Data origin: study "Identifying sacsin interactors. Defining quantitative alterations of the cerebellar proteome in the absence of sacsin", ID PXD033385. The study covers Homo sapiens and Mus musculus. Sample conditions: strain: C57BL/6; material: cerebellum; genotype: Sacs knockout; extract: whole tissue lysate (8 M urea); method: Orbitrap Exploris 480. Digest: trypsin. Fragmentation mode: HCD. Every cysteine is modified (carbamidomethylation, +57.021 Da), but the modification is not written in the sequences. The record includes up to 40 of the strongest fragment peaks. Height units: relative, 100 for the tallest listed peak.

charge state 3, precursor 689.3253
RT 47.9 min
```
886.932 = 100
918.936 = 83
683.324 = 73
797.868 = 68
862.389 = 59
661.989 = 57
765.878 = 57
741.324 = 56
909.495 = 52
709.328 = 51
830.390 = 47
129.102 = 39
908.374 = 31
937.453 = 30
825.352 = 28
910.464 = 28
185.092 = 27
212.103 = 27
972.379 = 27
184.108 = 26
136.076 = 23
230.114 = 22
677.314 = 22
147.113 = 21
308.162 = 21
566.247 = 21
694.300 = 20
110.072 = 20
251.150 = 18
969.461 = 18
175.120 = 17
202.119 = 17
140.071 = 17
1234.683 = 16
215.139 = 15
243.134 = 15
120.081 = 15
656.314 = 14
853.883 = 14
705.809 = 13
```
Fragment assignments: 175.120 (y1), 202.119 (a2), 212.103 (b2-H2O), 215.139 (int(TL)), 230.114 (b2), 243.134 (int(LE)), 566.247 (y4), 683.324 (parent-H2O^3+), 694.300 (y5), 705.809 (y11^2+), 709.328 (y12-CH4SO^2+), 741.324 (y12^2+), 797.868 (y13^2+), 825.352 (y6), 830.390 (y14-CH4SO^2+), 853.883 (y14-NH3^2+), 862.389 (y14^2+), 886.932 (y15-CH4SO^2+), 908.374 (y7-CH4SO), 909.495 (b8-NH3), 918.936 (y15^2+), 937.453 (y16-CH4SO^2+), 969.461 (y16^2+), 972.379 (y7)
Sequence: QTLELARNPAM[Oxidation]MQEMMR - moderate; else QTLEIARNPAM[Oxidation]MQEMMR - very low
Leucine and isoleucine cannot be told apart here.
Observed mass: 2064.954 Da